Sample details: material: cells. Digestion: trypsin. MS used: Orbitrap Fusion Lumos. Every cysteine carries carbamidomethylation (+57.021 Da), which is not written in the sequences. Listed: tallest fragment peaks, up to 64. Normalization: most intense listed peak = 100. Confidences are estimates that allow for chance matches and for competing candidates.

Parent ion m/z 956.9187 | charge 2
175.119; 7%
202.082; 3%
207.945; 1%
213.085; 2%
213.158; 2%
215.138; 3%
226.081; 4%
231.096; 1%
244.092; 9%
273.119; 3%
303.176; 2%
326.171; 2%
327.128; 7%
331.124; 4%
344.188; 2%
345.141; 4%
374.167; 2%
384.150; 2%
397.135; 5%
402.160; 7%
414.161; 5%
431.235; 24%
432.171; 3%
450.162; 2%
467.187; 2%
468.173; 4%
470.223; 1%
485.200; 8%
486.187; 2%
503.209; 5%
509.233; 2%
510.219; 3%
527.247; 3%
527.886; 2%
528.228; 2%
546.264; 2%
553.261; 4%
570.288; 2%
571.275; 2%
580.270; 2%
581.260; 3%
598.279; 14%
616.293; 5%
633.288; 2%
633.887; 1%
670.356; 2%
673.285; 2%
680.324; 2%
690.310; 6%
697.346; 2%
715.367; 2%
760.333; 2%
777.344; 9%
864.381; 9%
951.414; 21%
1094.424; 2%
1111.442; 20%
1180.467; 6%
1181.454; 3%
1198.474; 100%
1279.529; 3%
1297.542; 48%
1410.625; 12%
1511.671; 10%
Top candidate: ASNETLVSCSSSGSDQQR
Certainty: 0.99
Chemical formula: C72H121N25O34S; Theoretical neutral mass: 1911.8228 Da; Precursor error: -0.0 ppm; Bonds covered: 15 of 17; Stretches of unproven order: A1-N3
Peaks accounted for:
175.119; 7% y(1)
202.082; 3% internal SN
207.945; 1% ?
213.085; 2% internal ET-H2O
213.158; 2% internal LV
215.138; 3% internal TL
226.081; 4% internal NE-H2O
231.096; 1% internal ET
244.092; 9% internal NE
273.119; 3% b(3)
303.176; 2% y(2)
326.171; 2% ?
327.128; 7% internal NET-H2O
331.124; 4% internal SNE
344.188; 2% ?
345.141; 4% internal NET
374.167; 2% a(4)
384.150; 2% b(4)-H2O
397.135; 5% ?
402.160; 7% b(4)
414.161; 5% ?
431.235; 24% y(3)
432.171; 3% internal SNET
450.162; 2% ?
467.187; 2% ?
468.173; 4% ?
470.223; 1% ?
485.200; 8% b(5)-H2O
486.187; 2% b(5)-NH3
503.209; 5% b(5)
509.233; 2% ?
510.219; 3% ?
527.247; 3% ?
527.886; 2% ?
528.228; 2% ?
546.264; 2% y(4)
553.261; 4% ?
570.288; 2% ?
571.275; 2% ?
580.270; 2% ?
581.260; 3% ?
598.279; 14% b(6)-H2O
616.293; 5% b(6)
633.288; 2% y(5)
633.887; 1% ?
670.356; 2% ?
673.285; 2% y(6)-NH3
680.324; 2% ?
690.310; 6% y(6)
697.346; 2% b(7)-H2O
715.367; 2% b(7)
760.333; 2% ?
777.344; 9% y(7)
864.381; 9% y(8)
951.414; 21% y(9)
1094.424; 2% y(10)-NH3
1111.442; 20% y(10)
1180.467; 6% y(11)-H2O
1181.454; 3% y(11)-NH3
1198.474; 100% y(11)
1279.529; 3% y(12)-H2O
1297.542; 48% y(12)
1410.625; 12% y(13)
1511.671; 10% y(14)